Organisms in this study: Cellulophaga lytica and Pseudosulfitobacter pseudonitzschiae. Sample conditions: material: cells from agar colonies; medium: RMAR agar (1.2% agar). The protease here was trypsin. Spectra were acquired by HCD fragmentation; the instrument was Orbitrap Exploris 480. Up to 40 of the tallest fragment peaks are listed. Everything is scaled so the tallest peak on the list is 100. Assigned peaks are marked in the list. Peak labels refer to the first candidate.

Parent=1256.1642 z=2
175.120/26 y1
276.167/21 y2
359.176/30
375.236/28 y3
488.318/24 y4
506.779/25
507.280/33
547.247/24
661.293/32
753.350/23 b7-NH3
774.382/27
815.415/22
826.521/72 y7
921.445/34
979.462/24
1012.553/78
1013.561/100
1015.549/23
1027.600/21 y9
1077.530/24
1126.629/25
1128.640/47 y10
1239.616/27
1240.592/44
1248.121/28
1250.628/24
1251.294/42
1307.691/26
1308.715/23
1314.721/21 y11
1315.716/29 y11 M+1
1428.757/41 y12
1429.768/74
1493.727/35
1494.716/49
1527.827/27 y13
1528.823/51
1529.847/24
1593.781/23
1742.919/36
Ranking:
1. ELGNENIDVVNWTSNPQLLVTR (prob. 90%)
Theoretical neutral mass: 2510.2765 Da
Matched intensity: 27%
Backbone bonds with an ion: 10 of 21
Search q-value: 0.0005
Organism: Cellulophaga lytica
Measured neutral mass: 2510.314 Da
Order not fixed by the main ion series: E1-V9, S14-N15, P16-L18